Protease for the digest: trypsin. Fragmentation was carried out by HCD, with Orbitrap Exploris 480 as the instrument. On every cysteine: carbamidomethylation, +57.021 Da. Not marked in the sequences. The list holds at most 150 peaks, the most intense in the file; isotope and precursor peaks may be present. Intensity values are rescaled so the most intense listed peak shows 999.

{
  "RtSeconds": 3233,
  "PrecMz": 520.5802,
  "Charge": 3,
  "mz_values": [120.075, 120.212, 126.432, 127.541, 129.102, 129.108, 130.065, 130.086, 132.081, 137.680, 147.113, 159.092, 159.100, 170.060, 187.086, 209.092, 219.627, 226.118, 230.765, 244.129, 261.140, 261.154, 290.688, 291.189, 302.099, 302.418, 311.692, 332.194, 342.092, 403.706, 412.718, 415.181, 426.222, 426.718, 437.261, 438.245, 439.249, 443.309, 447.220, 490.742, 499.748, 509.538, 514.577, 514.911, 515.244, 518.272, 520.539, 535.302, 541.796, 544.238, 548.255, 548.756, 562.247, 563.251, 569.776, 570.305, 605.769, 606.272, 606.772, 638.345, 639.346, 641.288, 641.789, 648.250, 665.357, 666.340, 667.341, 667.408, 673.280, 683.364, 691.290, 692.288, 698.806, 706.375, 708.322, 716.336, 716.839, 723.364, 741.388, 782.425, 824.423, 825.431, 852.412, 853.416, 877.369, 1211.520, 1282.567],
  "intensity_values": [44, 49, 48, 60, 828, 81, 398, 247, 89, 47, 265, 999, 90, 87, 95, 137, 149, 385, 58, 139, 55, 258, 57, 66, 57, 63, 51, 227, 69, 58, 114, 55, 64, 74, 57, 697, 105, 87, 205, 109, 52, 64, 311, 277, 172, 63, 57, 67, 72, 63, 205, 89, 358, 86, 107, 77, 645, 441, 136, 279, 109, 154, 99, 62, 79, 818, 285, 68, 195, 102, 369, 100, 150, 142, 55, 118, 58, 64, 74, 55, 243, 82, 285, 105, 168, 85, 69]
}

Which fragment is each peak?
mz,ion
147.113,y1
261.154,y2
332.194,y3
447.220,y4
562.247,y5
691.290,y6
877.369,y7
716.336,y12++
683.364,b6
499.748,b8++
129.102,y1-H2O
130.086,y1-NH3
244.129,y2-NH3
544.238,y5-H2O
673.280,y6-H2O
437.261,b4-H2O
438.245,b4-NH3
219.627,b4-NH3++
535.302,b5-NH3
665.357,b6-H2O
666.340,b6-NH3
852.412,b7-NH3
426.222,b7-H2O++
426.718,b7-NH3++
490.742,b8-H2O++
548.255,b9-H2O++
1211.520,b10-NH3
605.769,b10-H2O++
641.288,b11-H2O++
698.806,b12-NH3++
514.577,p-H2O+++
302.099,int DDA
415.181,int PMW
159.092,Imm-W
439.249,b4-NH3 iso1
514.911,p-H2O+++ iso1
515.244,p-H2O+++ iso2
548.756,b9-H2O++ iso1
563.251,y5 iso1
606.272,b10-H2O++ iso1
606.772,b10-H2O++ iso2
641.789,b11-H2O++ iso1
667.341,b6-NH3 iso1
692.288,y6 iso1
716.839,y12++ iso1
853.416,b7-NH3 iso1

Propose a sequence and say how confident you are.
QGIRPMWEDDANK (almost certain)